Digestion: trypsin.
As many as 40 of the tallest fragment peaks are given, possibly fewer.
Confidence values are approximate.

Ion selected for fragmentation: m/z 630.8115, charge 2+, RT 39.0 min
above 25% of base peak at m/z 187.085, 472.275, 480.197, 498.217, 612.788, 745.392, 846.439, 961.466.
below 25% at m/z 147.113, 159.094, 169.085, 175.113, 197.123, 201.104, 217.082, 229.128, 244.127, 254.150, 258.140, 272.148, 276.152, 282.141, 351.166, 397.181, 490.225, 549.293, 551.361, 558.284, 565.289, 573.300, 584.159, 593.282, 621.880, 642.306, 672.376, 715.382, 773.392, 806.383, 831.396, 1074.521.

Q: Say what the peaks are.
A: {"y1": 147.11, "y2": 276.15, "y4": 472.28, "y6": 745.39, "y7": 846.44, "y8": 961.47, "b3-H2O": 282.14, "b5-H2O": 498.22, "int DT": 217.08}

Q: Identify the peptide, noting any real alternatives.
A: EGLDTLC[+57.0215]PVEK
Posterior probability: 99%

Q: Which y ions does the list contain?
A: y1, y2, y4, y6, y7 and y8.

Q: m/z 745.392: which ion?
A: That's y6 at m/z 745.392, in other words the last 6 residues (LCPVEK), charge 1+.